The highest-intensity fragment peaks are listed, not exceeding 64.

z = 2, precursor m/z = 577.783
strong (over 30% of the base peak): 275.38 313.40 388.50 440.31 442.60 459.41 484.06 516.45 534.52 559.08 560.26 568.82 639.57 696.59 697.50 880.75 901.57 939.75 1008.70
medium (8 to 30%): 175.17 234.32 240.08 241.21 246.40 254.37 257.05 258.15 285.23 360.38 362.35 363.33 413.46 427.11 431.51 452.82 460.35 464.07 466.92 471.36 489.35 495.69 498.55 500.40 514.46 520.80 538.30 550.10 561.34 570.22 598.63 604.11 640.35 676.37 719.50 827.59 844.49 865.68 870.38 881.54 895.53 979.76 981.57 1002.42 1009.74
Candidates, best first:
1. RPGEQAGPSQQ, 0.99
PTMs: none
Explained intensity: 43%
Protein match: Piwi-like protein Siwi (Siwi, A8D8P8)
Position in protein: 27-37
Termini: one end was not made by the enzyme
Matched peaks:
  459.41 y(4)
  568.82 prec-H2O^2
  516.45 y(5)
  696.59 b(7)
  901.57 y(9)
  1008.70 b(10)
  639.57 b(6)
  880.75 b(9)
  697.50 b(7) 13C
  275.38 y(2)
  440.31 b(4)
  1009.74 b(10) 13C
  362.35 y(3)
  844.49 y(8)
  981.57 y(10)-NH3
  254.37 b(2)
  460.35 y(4) 13C

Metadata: Origin (species): Bombyx mori. The study looks for proteins that co-immunoprecipitate with the PIWI protein Ago3 in silkworm BmN4 cells, to find a Vasa-like helicase acting in piRNA ping-pong amplification. Lysates prepared with or without 1 mM EDTA were immunoprecipitated with anti-Ago3 antibody and the bound proteins were identified by mass spectrometry. Recorded for this sample: strain: BmN4; material: cell lysate; extract: anti-Ago3 immunoprecipitate. The proteins were cleaved with trypsin. Fragment spectra were generated by CID and measured on LTQ Orbitrap Velos. Fragments were measured at unit resolution, so match them within 0.5 m/z.